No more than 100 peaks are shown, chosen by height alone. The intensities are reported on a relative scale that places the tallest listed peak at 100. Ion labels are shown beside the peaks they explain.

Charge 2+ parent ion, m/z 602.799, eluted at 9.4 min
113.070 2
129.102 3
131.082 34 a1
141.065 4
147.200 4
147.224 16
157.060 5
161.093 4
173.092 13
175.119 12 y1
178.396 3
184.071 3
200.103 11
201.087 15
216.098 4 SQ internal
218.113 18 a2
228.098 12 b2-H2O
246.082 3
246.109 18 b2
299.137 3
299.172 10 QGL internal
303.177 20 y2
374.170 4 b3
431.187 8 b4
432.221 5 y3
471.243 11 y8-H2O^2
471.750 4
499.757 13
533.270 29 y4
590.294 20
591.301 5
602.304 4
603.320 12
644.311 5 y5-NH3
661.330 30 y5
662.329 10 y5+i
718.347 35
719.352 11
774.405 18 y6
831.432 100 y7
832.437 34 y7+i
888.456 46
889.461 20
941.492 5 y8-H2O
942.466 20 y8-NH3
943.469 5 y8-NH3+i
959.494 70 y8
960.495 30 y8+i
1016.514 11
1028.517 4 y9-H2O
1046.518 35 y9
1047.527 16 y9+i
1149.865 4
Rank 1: (cam)-TSQGLQTEQR
Certainty: 0.65

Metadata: Proteins were digested with trypsin. Instrument: Orbitrap Fusion Lumos, HCD.